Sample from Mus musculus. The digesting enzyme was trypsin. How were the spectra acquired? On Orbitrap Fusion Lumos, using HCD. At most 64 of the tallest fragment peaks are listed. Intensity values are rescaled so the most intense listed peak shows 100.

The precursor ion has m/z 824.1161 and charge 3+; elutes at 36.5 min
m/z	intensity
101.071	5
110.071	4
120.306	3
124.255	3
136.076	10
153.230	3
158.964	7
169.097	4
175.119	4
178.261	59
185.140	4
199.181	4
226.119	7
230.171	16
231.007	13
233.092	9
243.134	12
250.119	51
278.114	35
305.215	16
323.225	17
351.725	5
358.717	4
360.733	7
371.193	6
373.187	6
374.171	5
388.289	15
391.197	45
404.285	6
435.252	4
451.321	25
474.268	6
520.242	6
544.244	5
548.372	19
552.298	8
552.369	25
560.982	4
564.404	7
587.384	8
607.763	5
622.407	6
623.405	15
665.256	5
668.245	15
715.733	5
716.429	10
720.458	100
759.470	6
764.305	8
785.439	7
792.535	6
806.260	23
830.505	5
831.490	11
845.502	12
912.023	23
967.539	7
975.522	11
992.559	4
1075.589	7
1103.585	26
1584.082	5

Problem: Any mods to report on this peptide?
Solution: Yes, specifically a TMTpro tag on K8, carbamidomethylation on C10 and a TMTpro tag on K16.

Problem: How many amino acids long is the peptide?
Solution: The peptide has 16 residues.

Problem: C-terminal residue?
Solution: K, that is, lysine.

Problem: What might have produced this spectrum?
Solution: NYLEQPGK(tmtpro)EC(cam)VQPATK(tmtpro) (prob. 99%)

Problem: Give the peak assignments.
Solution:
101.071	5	immonium Q
110.071	4	unassigned
120.306	3	unassigned
124.255	3	unassigned
136.076	10	immonium Y
153.230	3	unassigned
158.964	7	unassigned
169.097	4	int. PA
175.119	4	unassigned
178.261	59	unassigned
185.140	4	unassigned
199.181	4	unassigned
226.119	7	int. QP
230.171	16	unassigned
231.007	13	unassigned
233.092	9	unassigned
243.134	12	int. LE
250.119	51	a2+
278.114	35	b2+
305.215	16	whole tag
323.225	17	unassigned
351.725	5	y4-H2O++
358.717	4	unassigned
360.733	7	y4++
371.193	6	int. LEQ
373.187	6	b3-H2O+
374.171	5	b3-NH3+
388.289	15	unassigned
391.197	45	b3+
404.285	6	unassigned
435.252	4	unassigned
451.321	25	y1+
474.268	6	unassigned
520.242	6	b4+
544.244	5	unassigned
548.372	19	unassigned
552.298	8	unassigned
552.369	25	y2+
560.982	4	unassigned
564.404	7	unassigned
587.384	8	int. PGK(tmtpro)
607.763	5	unassigned
622.407	6	unassigned
623.405	15	y3+
665.256	5	unassigned
668.245	15	unassigned
715.733	5	unassigned
716.429	10	int. PGK(tmtpro)E
720.458	100	y4+
759.470	6	unassigned
764.305	8	unassigned
785.439	7	unassigned
792.535	6	unassigned
806.260	23	unassigned
830.505	5	y5-H2O+
831.490	11	y5-NH3+
845.502	12	unassigned
912.023	23	y11++
967.539	7	y12-NH3++
975.522	11	int. PGK(tmtpro)EC(cam)V
992.559	4	unassigned
1075.589	7	unassigned
1103.585	26	unassigned
1584.082	5	unassigned

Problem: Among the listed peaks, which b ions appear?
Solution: b2, b3 and b4.

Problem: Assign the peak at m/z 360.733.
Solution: m/z 360.733 is identified as y4++, representing the last 4 residues (PATK), charge 2+.